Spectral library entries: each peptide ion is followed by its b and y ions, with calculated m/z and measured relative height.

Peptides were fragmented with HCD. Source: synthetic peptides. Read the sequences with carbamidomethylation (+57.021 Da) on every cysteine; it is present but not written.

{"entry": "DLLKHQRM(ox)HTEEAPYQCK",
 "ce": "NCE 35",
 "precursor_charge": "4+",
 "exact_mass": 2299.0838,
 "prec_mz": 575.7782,
 "data": [[147.11,141,"y(1)+"],[203.12,8,"b(5)+++"],[229.12,244,"b(2)+"],[299.64,6,"y(4)++"],[307.14,454,"y(2)+"],[342.20,42,"b(3)+"],[348.16,999,"y(5)++"],[368.21,3,"b(6)++"],[383.68,43,"y(6)++"],[392.54,24,"b(9)+++"],[426.22,46,"b(10)+++"],[435.20,184,"y(3)+"],[446.26,6,"b(7)++"],[469.24,182,"b(11)+++"],[512.25,282,"b(12)+++"],[519.78,7,"b(8)++"],[535.93,151,"b(13)+++"],[588.31,109,"b(9)++"],[598.27,340,"y(4)+"],[607.36,26,"b(5)+"],[610.94,37,"y(14)+++"],[638.83,43,"b(10)++"],[653.64,22,"y(15)+++"],[691.33,47,"y(16)+++"],[695.32,579,"y(5)+"],[703.35,102,"b(11)++"],[766.36,72,"y(6)+"],[767.88,206,"b(12)++"],[803.39,152,"b(13)++"],[851.92,9,"b(14)++"],[895.40,28,"y(7)+"],[915.90,11,"y(14)++"],[933.45,9,"b(15)++"],[1024.44,10,"y(8)+"]]}

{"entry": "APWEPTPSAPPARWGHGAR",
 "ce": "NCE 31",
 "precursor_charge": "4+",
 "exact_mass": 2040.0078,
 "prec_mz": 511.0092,
 "data": [[169.10,63,"b(2)+"],[175.12,123,"y(1)+"],[336.51,24,"y(9)+++"],[355.18,41,"b(3)+"],[368.87,248,"y(10)+++"],[453.91,211,"y(13)+++"],[484.22,143,"b(4)+"],[497.26,27,"y(5)+"],[504.27,541,"y(9)++"],[519.94,21,"y(15)+++"],[552.79,999,"y(10)++"],[581.27,47,"b(5)+"],[588.31,219,"y(11)++"],[599.29,22,"b(17)+++"],[631.83,323,"y(12)++"],[680.36,559,"y(13)++"],[682.32,168,"b(6)+"],[730.88,36,"y(14)++"],[779.41,110,"y(15)++"],[866.40,29,"b(8)+"],[937.44,34,"b(9)+"]]}

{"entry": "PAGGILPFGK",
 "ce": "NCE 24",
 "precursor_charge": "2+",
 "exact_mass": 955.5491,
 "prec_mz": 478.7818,
 "data": [[147.11,61,"y(1)+"],[169.10,999,"b(2)+"],[204.13,156,"y(2)+"],[226.12,144,"b(3)+"],[283.14,134,"b(4)+"],[351.20,50,"y(3)+"],[396.22,289,"b(5)+"],[430.26,51,"y(9)++"],[448.26,588,"y(4)+"],[509.31,296,"b(6)+"],[561.34,257,"y(5)+"],[606.36,20,"b(7)+"],[674.42,53,"y(6)+"],[731.45,80,"y(7)+"],[753.43,44,"b(8)+"],[788.47,940,"y(8)+"],[810.45,31,"b(9)+"],[859.50,500,"y(9)+"]]}